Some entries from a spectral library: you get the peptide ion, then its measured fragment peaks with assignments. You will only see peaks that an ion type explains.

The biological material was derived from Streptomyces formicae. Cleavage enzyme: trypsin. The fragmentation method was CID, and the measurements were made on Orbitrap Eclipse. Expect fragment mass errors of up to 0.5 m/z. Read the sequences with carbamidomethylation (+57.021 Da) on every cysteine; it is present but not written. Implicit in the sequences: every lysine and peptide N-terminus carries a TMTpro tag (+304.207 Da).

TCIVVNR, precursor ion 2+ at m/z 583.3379
175.08 166 y1
272.08 182 y2-NH3
388.21 180 y3
406.26 337 b1
470.21 78 y4-NH3
487.24 168 y4
566.34 332 b2
567.36 73 b2 13C
574.30 999 parent-H2O²⁺
600.45 74 y5
679.42 453 b3
760.35 411 y6
761.16 78 y6 13C
778.49 931 b4
779.42 63 b4 13C
877.52 623 b5
991.57 540 b6
Match probability: 0.99

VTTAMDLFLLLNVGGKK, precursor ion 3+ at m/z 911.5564
404.26 139 b1
451.35 280 y1
499.38 150 y4²⁺
518.81 374 b7²⁺
592.28 508 b8²⁺
606.40 198 b3
648.86 262 b9²⁺
677.47 176 b4
808.48 111 b5
859.47 198 b13-H2O²⁺
883.70 113 y2
923.52 385 b6
924.50 186 b6 13C
940.66 171 y3
997.69 999 y4
998.69 490 y4 13C
1036.59 275 b7
1037.53 205 b7 13C
1096.77 234 y5
1097.70 185 y5 13C
1142.17 468 b16²⁺
1183.67 146 b8
1210.78 460 y6
1211.75 381 y6 13C
1296.77 186 b9
1323.94 219 y7
1324.88 210 y7 13C
1409.90 144 b10
1410.86 130 b10 13C
Match probability: 0.99

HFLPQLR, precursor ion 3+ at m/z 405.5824
120.03 54 Imm-F
221.60 92 b1²⁺
257.10 191 y4²⁺
295.14 468 b2²⁺
352.20 598 b3²⁺
416.18 36 y3
442.25 236 b1
443.17 80 b1 13C
513.32 999 y4
589.39 175 b2
590.33 90 b2 13C
626.35 62 y5
702.34 51 b3
Match probability: 0.95

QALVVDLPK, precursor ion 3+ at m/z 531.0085
274.62 253 y2²⁺
331.26 37 y3²⁺
358.69 171 b4²⁺
408.26 177 b5²⁺
451.23 57 y1
452.18 11 y1 13C
465.76 503 b6²⁺
478.76 29 y6-H2O²⁺
522.30 590 b7²⁺
548.34 999 y2
617.48 39 b3
661.47 18 y3
716.43 75 b4
717.44 19 b4 13C
776.49 27 y4
815.52 20 b5
930.53 237 b6
931.45 83 b6 13C
1043.56 104 b7
1044.57 26 b7 13C
Match probability: 0.99

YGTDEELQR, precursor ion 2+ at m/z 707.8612
416.26 291 y3
440.36 72 a1
468.29 237 b1
545.34 321 y4
598.34 46 a3
626.32 80 b3
674.31 976 y5
675.37 69 y5 13C
698.83 858 parent-H2O²⁺
741.41 999 b4
742.32 56 b4 13C
789.40 41 y6
870.38 297 b5
890.37 41 y7
947.47 334 y8
948.48 50 y8 13C
971.53 43 a6
982.49 44 b6-NH3
999.53 529 b6
1112.57 248 b7
1240.60 246 b8
1241.56 65 b8 13C
Match probability: 0.99

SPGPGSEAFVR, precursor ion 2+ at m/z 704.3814
364.23 62 a1
392.26 435 b1
492.26 190 y4
508.74 24 y10²⁺
546.26 63 b3
695.40 317 parent-H2O²⁺
787.42 24 b6
862.49 62 y8
916.44 172 b7
919.47 43 y9
987.49 71 b8
1016.51 999 y10
1017.51 179 y10 13C
1134.62 69 b9
1233.65 127 b10
1234.61 35 b10 13C
Match probability: 0.99